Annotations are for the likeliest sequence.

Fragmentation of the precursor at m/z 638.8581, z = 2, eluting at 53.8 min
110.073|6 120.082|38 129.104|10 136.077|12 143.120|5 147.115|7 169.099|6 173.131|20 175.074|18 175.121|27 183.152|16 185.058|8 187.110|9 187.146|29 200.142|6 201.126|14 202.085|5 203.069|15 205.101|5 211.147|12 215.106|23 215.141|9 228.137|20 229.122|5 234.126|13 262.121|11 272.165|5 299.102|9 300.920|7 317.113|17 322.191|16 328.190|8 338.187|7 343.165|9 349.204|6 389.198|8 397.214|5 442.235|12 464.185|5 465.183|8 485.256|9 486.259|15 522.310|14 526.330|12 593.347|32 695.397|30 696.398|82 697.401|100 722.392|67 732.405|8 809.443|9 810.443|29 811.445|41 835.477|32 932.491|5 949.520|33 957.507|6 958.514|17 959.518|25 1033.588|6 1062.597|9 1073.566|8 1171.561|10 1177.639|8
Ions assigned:
* 175.121 = y1 +R
* 338.187 = y2 +Y
* 522.310 = y4 +AI
* 593.347 = y5 +A
* 722.392 = y6 +E
* 835.477 = y7 +I
* 949.520 = y8 +N
* 1062.597 = y9 +L
* 1177.639 = y10 +D
* 215.106 = b2 +VD
* 328.190 = b3 +L
* 442.235 = b4 +N
* 932.491 = y8-NH3
* 187.110 = a2
* 343.165 = int. DLN
* 136.077 = Y immonium
Proposed sequence: VDLNIEAAIYR
Est. probability: 99%
PTMs: none
Molecular formula: C57H93N15O18
Error: +15.1 ppm
Matched intensity: 28%
Cleavages seen: 9 of 10
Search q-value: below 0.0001

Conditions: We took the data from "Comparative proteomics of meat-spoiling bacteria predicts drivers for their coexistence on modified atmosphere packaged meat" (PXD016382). Sample details: material: bacterial cells; medium: meat simulation medium; time: exponential growth phase. The proteins had been digested by trypsin. Acquired on Q Exactive HF-X with HCD.